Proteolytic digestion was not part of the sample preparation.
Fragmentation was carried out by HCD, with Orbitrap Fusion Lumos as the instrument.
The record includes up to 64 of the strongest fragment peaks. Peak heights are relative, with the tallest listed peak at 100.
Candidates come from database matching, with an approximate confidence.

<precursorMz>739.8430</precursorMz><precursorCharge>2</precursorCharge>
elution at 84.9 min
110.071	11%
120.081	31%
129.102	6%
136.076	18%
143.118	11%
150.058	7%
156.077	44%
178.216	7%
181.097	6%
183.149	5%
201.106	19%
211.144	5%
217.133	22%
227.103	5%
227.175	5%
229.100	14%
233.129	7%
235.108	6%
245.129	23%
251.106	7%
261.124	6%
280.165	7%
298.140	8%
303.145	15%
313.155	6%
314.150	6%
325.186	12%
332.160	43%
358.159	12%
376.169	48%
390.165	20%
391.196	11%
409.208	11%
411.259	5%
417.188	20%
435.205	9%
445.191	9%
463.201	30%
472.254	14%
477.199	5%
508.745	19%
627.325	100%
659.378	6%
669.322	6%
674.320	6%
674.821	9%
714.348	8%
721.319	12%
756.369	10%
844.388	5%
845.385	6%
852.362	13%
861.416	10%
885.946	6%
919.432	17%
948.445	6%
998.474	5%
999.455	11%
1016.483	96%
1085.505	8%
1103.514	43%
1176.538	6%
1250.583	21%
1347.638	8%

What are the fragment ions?
156.077,y1 +H
303.145,y2 +F
417.188,y3 +N
627.325,y5 +PL
756.369,y6 +E
919.432,y7 +Y
1016.483,y8 +P
508.745,y8^2
1103.514,y9 +S
1250.583,y10 +F
1347.638,y11 +P
674.320,y11^2
229.100,b2 +MP
376.169,b3 +F
463.201,b4 +S
852.362,b7 +PYE
1176.538,b10 +PLN
998.474,y8-H2O
999.455,y8-NH3
1085.505,y9-H2O
358.159,b3-H2O
445.191,b4-H2O
201.106,a2
435.205,a4
183.149,int. PL-CO
211.144,int. PL
217.133,int. PF-CO
227.103,int. EP
233.129,int. PY-CO
235.108,int. FS
245.129,int. PF
261.124,int. PY
314.150,int. PFS-H2O
325.186,int. PLN
332.160,int. PFS
390.165,int. PYE
472.254,int. PLNF
477.199,int. SPYE
714.348,int. PYEPLN
721.319,int. PFSPYE
110.071,H immonium
120.081,F immonium
136.076,Y immonium
674.821,y11^2 13C

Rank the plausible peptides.
MPFSPYEPLNFH
Match probability: 99%